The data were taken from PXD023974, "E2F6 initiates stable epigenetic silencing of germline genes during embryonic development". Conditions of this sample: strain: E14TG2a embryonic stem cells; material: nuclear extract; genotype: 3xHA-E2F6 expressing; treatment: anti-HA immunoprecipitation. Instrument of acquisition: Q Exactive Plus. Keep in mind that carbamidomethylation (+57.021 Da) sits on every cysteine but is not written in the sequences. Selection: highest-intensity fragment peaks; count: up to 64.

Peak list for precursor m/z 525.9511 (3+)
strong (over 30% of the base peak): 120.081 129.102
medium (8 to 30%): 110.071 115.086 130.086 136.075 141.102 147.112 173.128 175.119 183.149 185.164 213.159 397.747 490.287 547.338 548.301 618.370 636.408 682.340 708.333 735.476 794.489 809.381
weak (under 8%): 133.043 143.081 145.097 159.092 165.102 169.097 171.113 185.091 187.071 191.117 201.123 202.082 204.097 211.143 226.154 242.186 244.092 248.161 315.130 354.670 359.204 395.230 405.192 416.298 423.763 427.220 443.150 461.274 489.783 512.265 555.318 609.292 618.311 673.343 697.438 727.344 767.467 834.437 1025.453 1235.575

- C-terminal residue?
  Lysine, i.e. K.

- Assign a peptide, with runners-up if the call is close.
  VLKPLSETCSSNIK
Match confidence: 99%

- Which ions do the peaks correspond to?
  y1-18 = 129.102; y1-17 = 130.086; imm. C(cam) = 133.043; y1 = 147.112; a2 = 185.164; b4-17^2 = 211.143; b2 = 213.159; y2-18 = 242.186; y6^2 = 354.670; y7^2 = 405.192; internal PLSE = 427.220; y4 = 461.274; y5 = 548.301; y11-18^2 = 609.292; y12-18^2 = 673.343; y12^2 = 682.340; y6 = 708.333; b7 = 767.467; y7 = 809.381; y9 = 1025.453; y11 = 1235.575

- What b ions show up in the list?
  b2 and b7.